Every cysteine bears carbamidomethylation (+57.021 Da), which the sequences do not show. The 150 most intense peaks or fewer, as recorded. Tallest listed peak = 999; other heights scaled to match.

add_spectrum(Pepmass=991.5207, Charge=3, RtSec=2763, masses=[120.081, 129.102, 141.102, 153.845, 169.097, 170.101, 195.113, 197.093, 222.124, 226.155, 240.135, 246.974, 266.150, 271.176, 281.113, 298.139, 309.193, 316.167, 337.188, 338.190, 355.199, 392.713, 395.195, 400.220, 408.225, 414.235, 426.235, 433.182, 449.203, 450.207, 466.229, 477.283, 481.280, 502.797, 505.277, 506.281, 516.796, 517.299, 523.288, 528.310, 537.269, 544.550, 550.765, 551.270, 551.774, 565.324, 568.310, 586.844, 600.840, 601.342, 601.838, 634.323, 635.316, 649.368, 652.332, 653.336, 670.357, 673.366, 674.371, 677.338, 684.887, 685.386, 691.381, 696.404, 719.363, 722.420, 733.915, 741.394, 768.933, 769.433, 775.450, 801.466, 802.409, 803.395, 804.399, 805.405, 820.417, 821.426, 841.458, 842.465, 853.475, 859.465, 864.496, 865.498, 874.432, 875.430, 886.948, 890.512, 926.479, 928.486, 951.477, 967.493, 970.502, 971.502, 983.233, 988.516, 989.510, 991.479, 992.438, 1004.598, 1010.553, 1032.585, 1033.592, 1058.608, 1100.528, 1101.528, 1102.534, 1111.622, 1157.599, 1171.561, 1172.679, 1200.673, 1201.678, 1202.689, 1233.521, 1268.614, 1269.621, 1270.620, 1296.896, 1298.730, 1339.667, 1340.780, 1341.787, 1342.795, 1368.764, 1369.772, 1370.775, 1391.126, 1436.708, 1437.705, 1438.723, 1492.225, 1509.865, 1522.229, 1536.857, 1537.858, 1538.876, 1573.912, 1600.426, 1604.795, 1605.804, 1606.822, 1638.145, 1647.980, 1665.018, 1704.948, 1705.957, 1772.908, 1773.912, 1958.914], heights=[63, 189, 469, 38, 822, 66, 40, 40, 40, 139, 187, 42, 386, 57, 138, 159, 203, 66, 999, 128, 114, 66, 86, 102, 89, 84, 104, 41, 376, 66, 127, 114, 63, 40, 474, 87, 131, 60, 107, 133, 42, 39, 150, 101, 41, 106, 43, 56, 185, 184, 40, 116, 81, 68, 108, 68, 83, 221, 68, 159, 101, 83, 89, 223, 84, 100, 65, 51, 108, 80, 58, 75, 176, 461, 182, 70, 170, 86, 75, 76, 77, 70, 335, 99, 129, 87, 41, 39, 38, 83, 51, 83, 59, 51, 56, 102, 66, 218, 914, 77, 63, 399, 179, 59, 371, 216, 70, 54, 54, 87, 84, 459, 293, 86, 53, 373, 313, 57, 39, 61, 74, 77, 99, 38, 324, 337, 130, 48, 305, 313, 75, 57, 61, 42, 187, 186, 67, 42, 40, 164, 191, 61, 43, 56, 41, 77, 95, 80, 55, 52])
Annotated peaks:
120.08  immonium F
240.14  b2-H2O
266.15  int. PAP
271.18  int. AAK
281.11  y2
298.14  int. APE
316.17  int. PAF
337.19  int. PAPA
338.19  int. PAPA isotope
355.20  int. PKE
395.20  int. PAPE
400.22  b4
426.24  int. EAPK
449.20  y4
450.21  y4 isotope
466.23  int. PAPEA
481.28  b10++
505.28  int. PAPAPA
506.28  int. PAPAPA isotope
516.80  b11++
517.30  b11++ isotope
523.29  int. PEAPK
528.31  b5
550.77  y10++
551.27  y10++ isotope
551.77  y10++ 2nd isotope
565.32  b12++
600.84  b13++
601.34  b13++ isotope
649.37  b14++
652.33  int. PEAPKE
653.34  int. PEAPKE isotope
670.36  int. PKEPAF
684.89  b15++
685.39  b15++ isotope
696.40  b7
768.93  b17++
769.43  b17++ isotope
775.45  b8-H2O
803.40  y7
804.40  y7 isotope
805.41  y7 2nd isotope
864.50  b9
865.50  b9 isotope
874.43  y8
875.43  y8 isotope
886.95  y18++
1032.59  b11
1033.59  b11 isotope
1100.53  y10
1101.53  y10 isotope
1102.53  y10 2nd isotope
1111.62  b12-H2O
1171.56  y11
1172.68  a13
1200.67  b13
1201.68  b13 isotope
1202.69  b13 2nd isotope
1268.61  y12
1269.62  y12 isotope
1270.62  y12 2nd isotope
1339.67  y13
1340.78  a15
1341.79  a15 isotope
1342.80  a15 2nd isotope
1368.76  b15
1369.77  b15 isotope
1370.78  b15 2nd isotope
1436.71  y14
1437.71  y14 isotope
1536.86  b17
1537.86  b17 isotope
1604.80  y16
1605.80  y16 isotope
1704.95  b19
1705.96  b19 isotope
Putative peptide: KEAAKPAPAPAPAPAPAPAPAPEAPKEPAFD
Probability correct: 99%
Other candidates: -
PTMs: none
Formula: C137H210N34O40
Share of listed intensity explained: 63%
Backbone bonds with an ion: 19 of 30
From protein: Myosin light chain 4 (MYL4, P12829)
Location: 10-40
Taxon: Homo sapiens
Observed mass: 2971.540 Da

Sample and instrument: Taxonomy: Homo sapiens. Recorded for this sample: clinical group: histologically normal; time: fetal; material: heart; extract: basic reversed-phase peptide fractionation; method: basic reversed-phase fractionation, LTQ Orbitrap Elite; fraction: 10. These are HCD spectra.